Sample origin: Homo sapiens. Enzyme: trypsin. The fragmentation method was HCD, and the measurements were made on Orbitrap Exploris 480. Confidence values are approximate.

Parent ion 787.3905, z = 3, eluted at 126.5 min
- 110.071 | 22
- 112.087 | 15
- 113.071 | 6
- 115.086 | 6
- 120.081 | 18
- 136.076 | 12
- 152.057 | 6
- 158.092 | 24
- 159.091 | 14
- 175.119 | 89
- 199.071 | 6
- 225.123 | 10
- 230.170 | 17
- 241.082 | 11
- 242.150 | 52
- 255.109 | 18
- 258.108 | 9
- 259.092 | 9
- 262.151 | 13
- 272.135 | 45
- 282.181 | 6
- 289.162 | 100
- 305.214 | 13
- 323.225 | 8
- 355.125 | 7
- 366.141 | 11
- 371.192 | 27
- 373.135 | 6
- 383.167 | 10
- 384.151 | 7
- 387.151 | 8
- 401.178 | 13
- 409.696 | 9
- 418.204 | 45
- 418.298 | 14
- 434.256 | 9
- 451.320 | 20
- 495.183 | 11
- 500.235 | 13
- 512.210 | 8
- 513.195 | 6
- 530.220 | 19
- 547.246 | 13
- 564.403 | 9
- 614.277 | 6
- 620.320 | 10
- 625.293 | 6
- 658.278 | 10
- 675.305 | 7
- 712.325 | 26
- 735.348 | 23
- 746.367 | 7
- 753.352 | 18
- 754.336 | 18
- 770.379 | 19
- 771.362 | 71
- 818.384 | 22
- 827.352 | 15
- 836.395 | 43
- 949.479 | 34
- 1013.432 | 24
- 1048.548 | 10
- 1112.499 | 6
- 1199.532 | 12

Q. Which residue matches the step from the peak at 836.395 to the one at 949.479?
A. The step is 113.084; leucine or isoleucine (L/I) has residue mass 113.084 and matches it.

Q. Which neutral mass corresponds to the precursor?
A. Neutral mass = 3 × (m/z − 1.00728) = 2359.150 Da.

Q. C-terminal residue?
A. R, arginine.

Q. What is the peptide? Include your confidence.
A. [+304.2071]-EGEDTLVLSVWDSYAESR - 99%

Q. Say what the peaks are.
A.
ion	m/z
immonium R-NH3	112.087
immonium Y	136.076
y1-NH3	158.092
immonium W	159.091
y1	175.119
y2	262.151
whole tag	305.214
b1	434.256
b3	620.320
y5	625.293
y6	712.325
b4	735.348
b5-H2O	818.384
y7	827.352
b5	836.395
b6	949.479
y8	1013.432
b7	1048.548
y9	1112.499
y10	1199.532

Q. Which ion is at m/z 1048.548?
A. The ion b7 gives the peak at m/z 1048.548; it corresponds to the first 7 residues (EGEDTLV), charge 1+.

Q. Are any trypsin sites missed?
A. No, none.

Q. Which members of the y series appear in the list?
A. y1, y2, y5, y6, y7, y8, y9 and y10.